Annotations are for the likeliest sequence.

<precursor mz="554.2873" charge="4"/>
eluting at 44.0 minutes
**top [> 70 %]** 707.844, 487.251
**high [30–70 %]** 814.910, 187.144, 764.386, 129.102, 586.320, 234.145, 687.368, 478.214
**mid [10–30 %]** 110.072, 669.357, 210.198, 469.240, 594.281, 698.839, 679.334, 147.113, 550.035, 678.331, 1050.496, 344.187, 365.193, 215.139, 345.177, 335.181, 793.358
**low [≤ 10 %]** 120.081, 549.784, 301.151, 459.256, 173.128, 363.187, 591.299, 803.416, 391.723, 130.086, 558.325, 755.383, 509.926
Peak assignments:
147.113  y1+
234.145  y2+
363.187  y3+
478.214  y4+
591.299  y5+
678.331  y6+
793.358  y7+
1050.496  y10+
594.281  y11++
679.334  y13++
707.844  y14++
764.386  y15++
509.926  y15+++
814.910  y16++
301.151  b3+
487.251  b5+
586.320  b6+
687.368  b7+
344.187  b7++
129.102  y1-H2O+
130.086  y1-NH3+
345.177  y3-H2O+
698.839  y14-H2O++
755.383  y15-H2O++
469.240  b5-H2O+
669.357  b7-H2O+
335.181  b7-H2O++
391.723  b8-H2O++
803.416  b17-H2O++
459.256  a5+
558.325  a6+
549.784  p-H2O++++
550.035  p-NH3++++
187.144  int. TI-CO
215.139  int. TI
365.193  int. GGLH
110.072  immonium H
Assignment: KGDSVVTIGGLHGTVDSIDESK 99%
Modifications: none
Formula: C93H156N26O36
Calculated mass: 2213.1176 Da
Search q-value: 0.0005
Stretches of unproven order: K1-D3, S4-V5, G10-L11, G13-V15

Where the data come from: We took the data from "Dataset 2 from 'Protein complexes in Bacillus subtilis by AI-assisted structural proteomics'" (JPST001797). The sample material stems from Bacillus subtilis subsp. subtilis str. 168. Sample details: strain: 168; material: cell debris (insoluble fraction); treatment: in-cell crosslinking with DSSO; fraction: SCX 14. The proteins had been digested by trypsin. Spectrometer: Q Exactive HF.